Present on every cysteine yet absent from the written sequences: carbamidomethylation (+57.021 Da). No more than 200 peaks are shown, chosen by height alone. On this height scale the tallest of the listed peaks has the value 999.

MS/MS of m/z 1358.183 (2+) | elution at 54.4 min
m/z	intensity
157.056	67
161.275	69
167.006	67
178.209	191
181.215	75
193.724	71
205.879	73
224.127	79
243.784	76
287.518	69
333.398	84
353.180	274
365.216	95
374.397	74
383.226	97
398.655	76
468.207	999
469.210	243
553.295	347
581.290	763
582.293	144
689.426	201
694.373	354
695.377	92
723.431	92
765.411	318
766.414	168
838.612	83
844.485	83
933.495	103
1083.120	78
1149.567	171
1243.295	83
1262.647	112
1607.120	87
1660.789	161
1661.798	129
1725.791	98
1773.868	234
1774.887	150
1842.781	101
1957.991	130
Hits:
- [Gln->pyro-Glu]-QLQDIIAILGM[Oxidation]EELSEEDKLSVSR (0.90)
PTMs: cyclisation to pyroglutamate on the N-terminus and oxidation on M11; Elemental formula: C116H195N29O43S; Theoretical neutral mass: 2714.3684 Da; Explained intensity: 70%; Backbone bonds with an ion: 9 of 23; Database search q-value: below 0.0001; Order not shown by the fragments: Q1-Q3, I8-E13, S15-E16, E17-D18, K19-R24
Ions assigned: 689.426 (y6) | 933.495 (y8) | 1149.567 (y10) | 1262.647 (y11) | 353.180 (b3) | 468.207 (b4) | 581.290 (b5) | 694.373 (b6) | 765.411 (b7) | 1660.789 (y15-CH4SO) | 1773.868 (y16-CH4SO) | 1957.991 (y18-CH4SO) | 553.295 (a5) | 469.210 (b4+i) | 582.293 (b5+i) | 695.377 (b6+i) | 766.414 (b7+i) | 1661.798 (y15-CH4SO+i)

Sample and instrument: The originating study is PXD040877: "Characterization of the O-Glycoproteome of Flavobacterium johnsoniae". In terms of species, the sample is from Flavobacterium johnsoniae UW101. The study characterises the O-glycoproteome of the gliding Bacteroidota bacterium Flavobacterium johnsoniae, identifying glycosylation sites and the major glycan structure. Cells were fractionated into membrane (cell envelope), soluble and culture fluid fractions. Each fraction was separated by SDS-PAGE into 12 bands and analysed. Conditions of this sample: strain: UW101; material: soluble fraction; extract: SDS-PAGE gel bands, trypsin digest. The proteins were cleaved with trypsin. Mass spectrometer: Orbitrap Fusion Lumos.